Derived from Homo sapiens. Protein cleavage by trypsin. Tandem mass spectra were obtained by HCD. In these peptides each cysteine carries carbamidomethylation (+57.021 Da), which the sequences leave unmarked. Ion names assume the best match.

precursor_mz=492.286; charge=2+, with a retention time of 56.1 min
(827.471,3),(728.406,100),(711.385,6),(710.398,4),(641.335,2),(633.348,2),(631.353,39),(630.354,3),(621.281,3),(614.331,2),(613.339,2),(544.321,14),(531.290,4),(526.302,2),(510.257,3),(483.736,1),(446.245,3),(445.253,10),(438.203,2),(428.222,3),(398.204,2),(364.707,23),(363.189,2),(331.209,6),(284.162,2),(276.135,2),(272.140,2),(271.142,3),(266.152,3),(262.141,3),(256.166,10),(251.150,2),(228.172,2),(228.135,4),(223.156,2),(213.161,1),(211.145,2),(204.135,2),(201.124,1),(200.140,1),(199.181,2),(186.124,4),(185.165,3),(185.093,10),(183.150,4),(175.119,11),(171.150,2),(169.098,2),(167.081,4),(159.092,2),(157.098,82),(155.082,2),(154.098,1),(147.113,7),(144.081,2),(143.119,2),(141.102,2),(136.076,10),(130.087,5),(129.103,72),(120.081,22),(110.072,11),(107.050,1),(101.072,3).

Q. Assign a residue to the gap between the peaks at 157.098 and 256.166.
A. The spacing of 99.068 matches valine (V), whose residue mass is 99.068.

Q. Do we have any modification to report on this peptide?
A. Yes. On the peptide: carbamylation on the N-terminus.

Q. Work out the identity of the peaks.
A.
  129.103 a1
  157.098 b1
  167.081 PS-H2O internal
  175.119 y1
  185.093 PS internal
  228.172 a2
  256.166 b2
  266.152 VPS-H2O internal
  271.142 VNG internal
  284.162 VPS internal
  331.209 y3
  364.707 y7++
  398.204 PSVN internal
  428.222 y4-NH3
  445.253 y4
  544.321 y5
  613.339 y6-H2O
  614.331 y6-NH3
  631.353 y6
  710.398 y7-H2O
  711.385 y7-NH3
  728.406 y7
  827.471 y8

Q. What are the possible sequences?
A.
- [+43.0058]-LVPSVNGVR	almost certain

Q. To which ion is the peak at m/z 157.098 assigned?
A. That peak, m/z 157.098, is b1: the first residue (L), charge 1+.

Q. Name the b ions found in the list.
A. b1 and b2.